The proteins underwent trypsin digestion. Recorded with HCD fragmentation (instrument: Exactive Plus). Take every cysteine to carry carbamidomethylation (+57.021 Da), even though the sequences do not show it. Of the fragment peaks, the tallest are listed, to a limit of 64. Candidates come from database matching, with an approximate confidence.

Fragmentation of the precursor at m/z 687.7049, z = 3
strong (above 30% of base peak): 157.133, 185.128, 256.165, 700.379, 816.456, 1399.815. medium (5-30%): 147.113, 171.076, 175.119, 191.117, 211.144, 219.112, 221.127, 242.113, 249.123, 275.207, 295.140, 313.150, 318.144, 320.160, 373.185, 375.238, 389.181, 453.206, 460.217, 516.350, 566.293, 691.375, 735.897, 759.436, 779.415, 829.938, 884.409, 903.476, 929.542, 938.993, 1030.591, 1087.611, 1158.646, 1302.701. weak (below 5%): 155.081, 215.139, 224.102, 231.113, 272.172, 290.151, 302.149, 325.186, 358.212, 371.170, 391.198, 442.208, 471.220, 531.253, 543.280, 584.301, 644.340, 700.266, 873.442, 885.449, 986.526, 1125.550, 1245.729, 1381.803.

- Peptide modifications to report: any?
  The answer is no.

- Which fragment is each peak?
  700.38 y15++, 185.13 b2, 157.13 a2, 256.17 b3, 816.46 y8, 1087.61 y11, 735.90 y16++, 691.38 y15-H2O++, 191.12 internal AF-CO, 516.35 y4, 242.11 internal PGS, 829.94 y18++, 929.54 y9, 779.42 y17++, 275.21 y2, 147.11 y1, 219.11 internal AF, 759.44 y7, 313.15 internal SAPG, 1158.65 y12, 938.99 y20++, 1302.70 y14, 249.12 internal FT, 1030.59 y10, 320.16 internal AFT, 903.48 y19++, 221.13 internal FT-CO, 290.15 internal AAF, 224.10 internal PGS-H2O, 155.08 internal PG, 231.11 internal FT-H2O, 302.15 internal AFT-H2O, 885.45 b10-H2O, 644.34 b7-H2O, 471.22 internal PGSAGT, 391.20 internal AAFT, 215.14 internal TL

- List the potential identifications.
  * IAAFTSAPGSAGTLGAGDQIKK (99%)

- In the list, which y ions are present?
  y1, y2, y4, y7, y8, y9, y10, y11, y12, y14, y15, y16, y17, y18, y19 and y20.